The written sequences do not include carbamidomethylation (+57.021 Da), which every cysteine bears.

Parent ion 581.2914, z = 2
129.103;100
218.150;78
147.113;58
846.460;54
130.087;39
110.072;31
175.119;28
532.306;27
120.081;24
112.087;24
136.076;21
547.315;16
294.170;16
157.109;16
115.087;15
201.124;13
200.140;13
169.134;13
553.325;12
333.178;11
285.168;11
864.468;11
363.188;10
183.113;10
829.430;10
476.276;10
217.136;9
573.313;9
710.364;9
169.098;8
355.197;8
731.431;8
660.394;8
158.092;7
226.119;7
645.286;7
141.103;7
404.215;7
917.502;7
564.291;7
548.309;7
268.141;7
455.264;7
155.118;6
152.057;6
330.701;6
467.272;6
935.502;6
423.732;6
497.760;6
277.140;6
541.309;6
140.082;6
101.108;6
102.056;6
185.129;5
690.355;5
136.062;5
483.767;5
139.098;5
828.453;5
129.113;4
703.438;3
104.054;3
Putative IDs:
1) RHS(ph)LALADAK 99%
Modifications: phosphorylation on S3; Formula: C46H81N16O17P; Calculated monoisotopic mass: 1160.5703 Da; Intensity explained: 62%; Bonds covered: 6 of 9; Protein match: Cell wall biogenesis protein phosphatase Ssd1 (gul-1, Q1K842); Species: Neurospora crassa; Order not shown by the fragments: R1-H2, S3-A5
Labelled peaks:
147.113	y1
218.150	y2
333.178	y3
404.215	y4
294.170	b2
645.286	b5
129.103	y1-H2O
130.087	y1-NH3
200.140	y2-H2O
201.124	y2-NH3
277.140	b2-NH3
363.188	b3-H3PO4
476.276	b4-H3PO4
547.315	b5-H3PO4
660.394	b6-H3PO4
330.701	b6-H3PO4 2+
731.431	b7-H3PO4
846.460	b8-H3PO4
423.732	b8-H3PO4 2+
917.502	b9-H3PO4
129.113	a1
532.306	precursor-H3PO4 2+
185.129	internal-LA
101.108	immonium K
110.072	immonium H
112.087	immonium R-NH3

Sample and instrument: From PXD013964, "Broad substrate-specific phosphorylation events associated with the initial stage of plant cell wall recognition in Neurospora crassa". Taxon: Neurospora crassa. Conditions of this sample: strain: FGSC 2489; genotype: wild type; medium: Vogel's salts, pre-grown on 2% sucrose; treatment: D-glucose; dose: 2 mM; time: 2 minute; extract: IMAC phosphopeptide enrichment. For digestion, trypsin was used. Data acquired on Q Exactive.